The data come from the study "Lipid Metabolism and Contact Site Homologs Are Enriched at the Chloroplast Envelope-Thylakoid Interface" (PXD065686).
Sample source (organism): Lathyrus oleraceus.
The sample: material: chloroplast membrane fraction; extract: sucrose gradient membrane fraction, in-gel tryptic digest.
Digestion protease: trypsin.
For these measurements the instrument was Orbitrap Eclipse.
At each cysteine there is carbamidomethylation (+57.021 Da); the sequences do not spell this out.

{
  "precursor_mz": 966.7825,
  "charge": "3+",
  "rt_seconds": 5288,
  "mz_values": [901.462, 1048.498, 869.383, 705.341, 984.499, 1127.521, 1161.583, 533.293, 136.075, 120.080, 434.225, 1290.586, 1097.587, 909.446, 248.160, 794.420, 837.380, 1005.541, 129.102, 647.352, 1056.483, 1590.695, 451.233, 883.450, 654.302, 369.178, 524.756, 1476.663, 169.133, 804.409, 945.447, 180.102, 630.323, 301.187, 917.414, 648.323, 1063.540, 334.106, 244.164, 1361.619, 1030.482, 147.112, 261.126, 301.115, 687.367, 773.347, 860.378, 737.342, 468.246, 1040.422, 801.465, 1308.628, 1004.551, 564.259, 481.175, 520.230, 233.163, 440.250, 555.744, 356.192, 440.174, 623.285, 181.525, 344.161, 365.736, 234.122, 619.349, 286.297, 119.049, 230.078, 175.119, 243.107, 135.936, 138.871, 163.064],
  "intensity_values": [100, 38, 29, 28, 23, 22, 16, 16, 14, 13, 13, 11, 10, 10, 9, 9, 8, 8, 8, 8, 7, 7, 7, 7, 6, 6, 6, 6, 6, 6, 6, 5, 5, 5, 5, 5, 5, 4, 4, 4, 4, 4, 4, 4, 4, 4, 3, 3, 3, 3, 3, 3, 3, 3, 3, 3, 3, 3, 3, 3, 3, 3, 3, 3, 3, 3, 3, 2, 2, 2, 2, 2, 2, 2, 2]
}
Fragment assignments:
147.112 y1
248.160 y2
434.225 y4
533.293 y5
648.323 y6
705.341 y7
804.409 y8
901.462 y9
451.233 y9++
1048.498 y10
524.756 y10++
1161.583 y11
647.352 b5
794.420 b6
909.446 b7
1056.483 b8
1127.521 b9
564.259 b9++
1290.586 b10
1361.619 b11
1590.695 b13
869.383 b14++
129.102 y1-H2O
180.102 y3-H2O++
883.450 y9-H2O
984.499 y10-CH4SO
1030.482 y10-H2O
1097.587 y11-CH4SO
630.323 b5-NH3
520.230 b8-NH3++
555.744 b9-NH3++
860.378 b14-H2O++
917.414 b15-NH3++
945.447 parent-CH4SO+++
230.078 int DN
243.107 int NQ
261.126 int IM[Oxidation]
301.115 int ADN
334.106 int DM[Oxidation]A
356.192 int NQL
369.178 int PVGD
468.246 int PVGDV
481.175 int FDM[Oxidation]A
120.080 immonium F
136.075 immonium Y
Proposed sequence: KYNQLFDM[Oxidation]AYADNFIM[Oxidation]PVGDVGETK
Confidence: very high, 99%
Next best: n/a
Precursor mass error: +0.2 ppm; Intensity explained: 82%; Bonds covered: 18 of 24; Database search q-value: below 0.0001; Protein: ATP-dependent zinc metalloprotease FTSH 12 (KIW84_044279, A0A9D4XHG0); Taxon: Pisum sativum